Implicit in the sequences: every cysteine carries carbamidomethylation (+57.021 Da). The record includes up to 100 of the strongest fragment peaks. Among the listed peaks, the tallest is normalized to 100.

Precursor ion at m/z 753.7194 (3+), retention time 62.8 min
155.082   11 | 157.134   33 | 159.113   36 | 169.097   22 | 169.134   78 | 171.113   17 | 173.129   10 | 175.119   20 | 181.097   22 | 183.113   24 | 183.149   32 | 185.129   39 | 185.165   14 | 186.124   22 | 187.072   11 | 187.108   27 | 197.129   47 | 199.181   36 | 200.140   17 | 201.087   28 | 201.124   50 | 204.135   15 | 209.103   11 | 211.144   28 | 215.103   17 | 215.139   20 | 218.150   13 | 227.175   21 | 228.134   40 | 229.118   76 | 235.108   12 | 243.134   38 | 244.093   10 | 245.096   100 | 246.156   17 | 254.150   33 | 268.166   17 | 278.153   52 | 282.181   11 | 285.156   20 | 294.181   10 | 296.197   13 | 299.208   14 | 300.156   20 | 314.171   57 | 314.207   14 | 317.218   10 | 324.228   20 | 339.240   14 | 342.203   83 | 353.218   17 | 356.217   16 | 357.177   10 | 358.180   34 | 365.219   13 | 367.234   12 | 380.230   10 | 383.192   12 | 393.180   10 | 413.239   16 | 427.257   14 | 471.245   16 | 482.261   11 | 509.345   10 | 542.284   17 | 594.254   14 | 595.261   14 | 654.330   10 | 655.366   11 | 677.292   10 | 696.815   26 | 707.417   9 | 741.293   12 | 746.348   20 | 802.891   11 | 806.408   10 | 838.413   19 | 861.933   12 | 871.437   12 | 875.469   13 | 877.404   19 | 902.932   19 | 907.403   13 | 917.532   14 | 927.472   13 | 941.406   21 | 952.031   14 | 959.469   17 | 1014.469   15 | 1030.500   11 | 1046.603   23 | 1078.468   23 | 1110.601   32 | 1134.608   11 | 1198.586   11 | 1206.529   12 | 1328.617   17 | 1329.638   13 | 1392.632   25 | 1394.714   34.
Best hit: LDIIEALVSVQHSLM[+15.9949]SNDMK [confident]
PTMs: oxidation on M15 | Matched intensity: 32% | Bond coverage: 14 of 19
Assignments:
  342.203 b3
  229.118 b2
  314.171 IEA internal
  278.153 y2
  201.124 a2
  696.815 y12^2+
  1392.632 y12
  1078.468 y9
  941.406 y8
  746.348 y13^2+
  877.404 y8-CH4SO
  838.413 y15^2+
  902.932 y16^2+
  959.469 y17^2+
  471.245 DIIE internal
  413.239 EALV internal
  356.217 IIE internal
  1014.469 y9-CH4SO
  427.257 IIEA internal
  594.254 y5
  314.207 a3
  927.472 y17-CH4SO^2+
  741.293 y6
  1206.529 y10
  655.366 b6
  802.891 y14^2+
  806.408 y15-CH4SO^2+
  677.292 y6-CH4SO
  393.180 y3

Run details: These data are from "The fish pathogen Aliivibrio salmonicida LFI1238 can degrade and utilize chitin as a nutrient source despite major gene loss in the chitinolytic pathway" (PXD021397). The sample was prepared from Aliivibrio salmonicida LFI1238. Sample details: strain: LFI1238; medium: minimal medium with 1% beta-chitin as sole carbon source; time: mid-exponential phase. Digested with trypsin. Fragmentation was carried out by HCD, with Q Exactive as the instrument.